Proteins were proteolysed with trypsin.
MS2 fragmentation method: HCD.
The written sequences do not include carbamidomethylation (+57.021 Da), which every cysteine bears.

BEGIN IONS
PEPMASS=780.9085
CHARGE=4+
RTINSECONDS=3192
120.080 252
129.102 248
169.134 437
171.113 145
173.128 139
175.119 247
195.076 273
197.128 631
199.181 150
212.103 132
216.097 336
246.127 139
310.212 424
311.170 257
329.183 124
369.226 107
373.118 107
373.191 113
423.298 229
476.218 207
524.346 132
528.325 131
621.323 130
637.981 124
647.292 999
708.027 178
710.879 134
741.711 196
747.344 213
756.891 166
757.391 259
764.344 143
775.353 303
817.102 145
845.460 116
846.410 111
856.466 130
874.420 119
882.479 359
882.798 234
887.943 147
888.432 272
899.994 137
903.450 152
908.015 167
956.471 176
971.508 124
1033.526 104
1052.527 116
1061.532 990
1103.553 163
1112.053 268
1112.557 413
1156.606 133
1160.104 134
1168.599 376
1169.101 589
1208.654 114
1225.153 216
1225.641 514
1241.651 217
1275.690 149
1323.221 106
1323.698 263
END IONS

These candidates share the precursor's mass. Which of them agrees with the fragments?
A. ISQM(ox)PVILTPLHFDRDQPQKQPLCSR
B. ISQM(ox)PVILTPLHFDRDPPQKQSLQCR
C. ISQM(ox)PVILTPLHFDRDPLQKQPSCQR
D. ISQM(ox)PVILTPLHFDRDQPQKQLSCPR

Final answer: C, ISQM(ox)PVILTPLHFDRDPLQKQPSCQR.

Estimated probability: 0.99
Peak labels: [(120.08, "imm(F)"), (169.13, "internal PV-CO"), (173.13, "a2"), (175.12, "y1"), (197.13, "internal PV"), (216.10, "internal SQ"), (310.21, "internal PVI"), (311.17, "b3-H2O"), (329.18, "b3"), (423.30, "internal PVIL"), (476.22, "b4"), (524.35, "internal PVILT"), (621.32, "y10^2+"), (637.98, "y15^3+"), (647.29, "y5"), (708.03, "y17^3+"), (741.71, "y18^3+"), (756.89, "y12^2+"), (757.39, "y12^2+ isotope"), (775.35, "y6"), (817.10, "y20^3+"), (882.48, "y22^3+"), (887.94, "y14^2+"), (903.45, "y7"), (956.47, "y15^2+"), (1052.53, "y17-H2O^2+"), (1061.53, "y17^2+"), (1103.55, "y18-NH3^2+"), (1112.05, "y18^2+"), (1112.56, "y18^2+ isotope"), (1160.10, "y19-NH3^2+"), (1168.60, "y19^2+"), (1169.10, "y19^2+ isotope"), (1225.15, "y20^2+"), (1241.65, "y10"), (1323.22, "y22^2+")]